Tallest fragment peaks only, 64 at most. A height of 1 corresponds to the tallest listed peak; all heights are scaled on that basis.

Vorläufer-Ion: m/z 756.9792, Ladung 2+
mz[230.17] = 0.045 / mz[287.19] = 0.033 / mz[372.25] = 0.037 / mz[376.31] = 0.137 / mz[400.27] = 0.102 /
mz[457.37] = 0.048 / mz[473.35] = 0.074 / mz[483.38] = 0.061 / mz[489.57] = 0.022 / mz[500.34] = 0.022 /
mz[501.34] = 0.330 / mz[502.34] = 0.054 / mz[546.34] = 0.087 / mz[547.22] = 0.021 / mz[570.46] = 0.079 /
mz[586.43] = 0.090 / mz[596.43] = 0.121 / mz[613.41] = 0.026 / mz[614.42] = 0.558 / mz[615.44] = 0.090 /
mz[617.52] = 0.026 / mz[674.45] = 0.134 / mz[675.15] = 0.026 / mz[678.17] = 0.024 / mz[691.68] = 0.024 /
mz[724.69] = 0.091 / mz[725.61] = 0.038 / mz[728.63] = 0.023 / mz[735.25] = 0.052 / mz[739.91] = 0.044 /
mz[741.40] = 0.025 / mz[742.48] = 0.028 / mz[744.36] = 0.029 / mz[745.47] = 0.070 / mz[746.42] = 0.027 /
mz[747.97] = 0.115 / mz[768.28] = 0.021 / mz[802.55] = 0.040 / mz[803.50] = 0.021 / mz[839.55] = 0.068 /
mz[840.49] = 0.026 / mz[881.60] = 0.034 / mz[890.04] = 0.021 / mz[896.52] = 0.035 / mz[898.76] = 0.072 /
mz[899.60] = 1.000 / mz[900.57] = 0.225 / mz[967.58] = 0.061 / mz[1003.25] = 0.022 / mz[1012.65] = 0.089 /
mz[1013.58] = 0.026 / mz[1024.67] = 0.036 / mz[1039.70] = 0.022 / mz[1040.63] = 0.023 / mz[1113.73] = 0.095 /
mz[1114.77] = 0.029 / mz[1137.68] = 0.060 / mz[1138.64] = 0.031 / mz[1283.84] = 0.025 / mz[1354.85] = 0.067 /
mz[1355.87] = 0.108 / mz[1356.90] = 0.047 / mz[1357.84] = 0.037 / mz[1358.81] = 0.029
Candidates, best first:
1. [+229.1629]-GLTLPGAGAGIK[+229.1629] (prob. 99%)
Modifications: a TMT 6/10/11-plex tag on the N-terminus and a TMT 6/10/11-plex tag on K12 | Molecular formula: C63[13C]8H123N15[15N]2O18 | Monoisotopic mass: 1511.9441 Da | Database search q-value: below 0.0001 | Protein's organism: Homo sapiens | Order not shown by the fragments: none
Assigned peaks:
  376.31 y1
  546.34 y3
  617.52 y4
  674.45 y5
  745.47 y6
  802.55 y7
  899.60 y8
  1012.65 y9
  1113.73 y10
  287.19 b1
  400.27 b2
  501.34 b3
  614.42 b4
  839.55 b7
  896.52 b8
  967.58 b9
  1024.67 b10
  1137.68 b11
  881.60 y8-H2O
  483.38 b3-H2O
  596.43 b4-H2O
  372.25 a2
  473.35 a3
  586.43 a4
  747.97 prec-H2O²⁺
  502.34 b3 13C
  547.22 y3 13C
  615.44 b4 13C
  746.42 y6 13C
  803.50 y7 13C
  840.49 b7 13C
  900.57 y8 13C
  1013.58 y9 13C
  1114.77 y10 13C
  1138.64 b11 13C

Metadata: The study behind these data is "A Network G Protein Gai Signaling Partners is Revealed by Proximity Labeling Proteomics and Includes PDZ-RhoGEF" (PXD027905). Biological source: Homo sapiens. Reduction with DTT, chloroacetamide alkylation, trypsin digestion, C18 desalting, TMT10plex labeling, pooled, high-pH reversed-phase fractionation into 8 fractions; nano-LC C18 50 cm, Orbitrap Fusion, multinotch SPS-MS3 quantitation. Proteolysis was carried out with trypsin. Which instrument and fragmentation? Orbitrap Fusion and CID. Fragment masses are of low resolution, good to about 0.5 m/z.